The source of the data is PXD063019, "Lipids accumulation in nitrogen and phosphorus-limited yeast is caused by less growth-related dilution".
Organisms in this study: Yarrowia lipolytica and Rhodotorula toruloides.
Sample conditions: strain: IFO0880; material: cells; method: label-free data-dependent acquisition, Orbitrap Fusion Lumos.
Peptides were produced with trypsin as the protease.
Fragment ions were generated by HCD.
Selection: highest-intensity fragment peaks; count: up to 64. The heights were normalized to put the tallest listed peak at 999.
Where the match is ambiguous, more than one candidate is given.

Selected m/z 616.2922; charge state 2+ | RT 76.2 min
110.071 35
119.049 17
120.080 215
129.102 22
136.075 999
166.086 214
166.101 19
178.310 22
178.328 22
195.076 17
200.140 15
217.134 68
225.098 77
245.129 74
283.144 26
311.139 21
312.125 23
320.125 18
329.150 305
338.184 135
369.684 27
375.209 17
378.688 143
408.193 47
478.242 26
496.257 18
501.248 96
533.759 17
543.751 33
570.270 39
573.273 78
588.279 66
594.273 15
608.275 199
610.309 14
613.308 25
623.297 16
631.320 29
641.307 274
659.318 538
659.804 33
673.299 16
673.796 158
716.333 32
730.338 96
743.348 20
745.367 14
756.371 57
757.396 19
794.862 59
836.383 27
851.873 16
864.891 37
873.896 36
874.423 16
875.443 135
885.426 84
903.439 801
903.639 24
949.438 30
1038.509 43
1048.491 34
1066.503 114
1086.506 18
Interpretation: SHLYSAPFYF [confident]
Modified residues: none
Theoretical neutral mass: 1230.5710 Da
Error: -0.9 ppm
Explained intensity: 80%
Bond coverage: 8 of 9
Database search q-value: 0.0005
Observed mass: 1230.570 Da
Termini: one end was not made by the enzyme
Stretches of unproven order: S1-H2
Fragment ions:
imm(H)	110.07
imm(F)	120.08
imm(Y)	136.08
y1	166.09
internal PF-CO	217.13
b2	225.10
internal PF	245.13
y2-H2O	311.14
y2	329.15
b3	338.18
b7-H2O++	369.68
b7++	378.69
internal PFY	408.19
b4	501.25
b9++	533.76
b5-H2O	570.27
y4	573.27
b5	588.28
a6	631.32
b6-H2O	641.31
b6	659.32
b7	756.37
a8	875.44
b8-H2O	885.43
b8	903.44
a9	1038.51
b9-H2O	1048.49
b9	1066.50